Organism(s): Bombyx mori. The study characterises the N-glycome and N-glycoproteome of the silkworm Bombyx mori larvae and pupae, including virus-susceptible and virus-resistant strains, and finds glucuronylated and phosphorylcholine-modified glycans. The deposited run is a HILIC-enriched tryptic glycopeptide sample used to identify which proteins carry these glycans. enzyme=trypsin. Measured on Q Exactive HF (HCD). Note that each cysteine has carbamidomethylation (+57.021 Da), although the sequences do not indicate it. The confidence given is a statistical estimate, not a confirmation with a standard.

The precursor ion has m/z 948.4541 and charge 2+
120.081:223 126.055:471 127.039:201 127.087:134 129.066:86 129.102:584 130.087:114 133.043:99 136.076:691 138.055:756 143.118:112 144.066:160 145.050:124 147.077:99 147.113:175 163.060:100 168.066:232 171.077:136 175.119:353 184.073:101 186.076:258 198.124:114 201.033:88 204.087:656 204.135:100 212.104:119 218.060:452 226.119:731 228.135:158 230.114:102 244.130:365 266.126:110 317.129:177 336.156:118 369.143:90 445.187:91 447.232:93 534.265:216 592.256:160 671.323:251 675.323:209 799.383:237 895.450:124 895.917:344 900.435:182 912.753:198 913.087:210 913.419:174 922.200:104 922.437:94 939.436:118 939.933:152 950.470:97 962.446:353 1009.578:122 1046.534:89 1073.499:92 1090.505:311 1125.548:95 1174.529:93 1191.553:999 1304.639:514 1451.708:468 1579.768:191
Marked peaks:
ion	m/z
y1 +R	175.12
y4 +SGQ	447.23
y5 +S	534.27
y6 +H	671.32
y7 +Q	799.38
y8 +Y	962.45
y9 +Q	1090.51
y10 +T	1191.55
y11 +I	1304.64
y12 +F	1451.71
y13 +Q	1579.77
b2 +GC	218.06
b3 +V	317.13
b4 +Q	445.19
b5 +F	592.26
y10-NH3	1174.53
prec-H2O++	939.44
prec-NH3++	939.93
int(TQ-H2O)	212.10
int(VQ)	228.14
int(TQ)	230.11
int(QH)	266.13
imm F	120.08
imm C(cam)	133.04
imm Y	136.08
Sequence: GCVQFITQYQHSSGQR
Confidence: almost certain, 99%
Mods: only the fixed ones | Calculated monoisotopic mass: 1894.8744 Da | Explained intensity: 45% | Order not shown by the fragments: G1-C2, S13-Q15